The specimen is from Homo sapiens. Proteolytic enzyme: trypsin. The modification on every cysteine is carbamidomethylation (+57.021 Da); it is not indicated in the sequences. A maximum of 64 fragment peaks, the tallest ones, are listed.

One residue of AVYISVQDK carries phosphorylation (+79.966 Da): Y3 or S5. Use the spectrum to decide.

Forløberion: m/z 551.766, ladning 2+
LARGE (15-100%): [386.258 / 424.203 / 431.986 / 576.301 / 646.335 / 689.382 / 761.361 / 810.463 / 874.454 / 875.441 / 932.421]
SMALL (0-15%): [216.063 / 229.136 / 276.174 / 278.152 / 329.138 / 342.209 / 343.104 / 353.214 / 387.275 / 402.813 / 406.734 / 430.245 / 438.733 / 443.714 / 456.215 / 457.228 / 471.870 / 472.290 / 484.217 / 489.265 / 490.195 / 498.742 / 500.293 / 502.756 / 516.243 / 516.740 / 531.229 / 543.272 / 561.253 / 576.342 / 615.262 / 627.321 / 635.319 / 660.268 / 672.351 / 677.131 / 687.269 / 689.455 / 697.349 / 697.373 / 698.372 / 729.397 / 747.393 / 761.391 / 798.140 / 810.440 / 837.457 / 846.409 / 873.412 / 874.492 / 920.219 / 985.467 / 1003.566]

Modified at Y3: AVY[Phospho]ISVQDK. y5 at 576.301 and y6 at 689.382: consistent with Y3, not with S5.

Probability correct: 0.99
Peak annotations: 489.265 [y4], 516.243 [y8²⁺], 576.301 [y5], 672.351 [y6-NH3], 689.382 [y6], 932.421 [y7]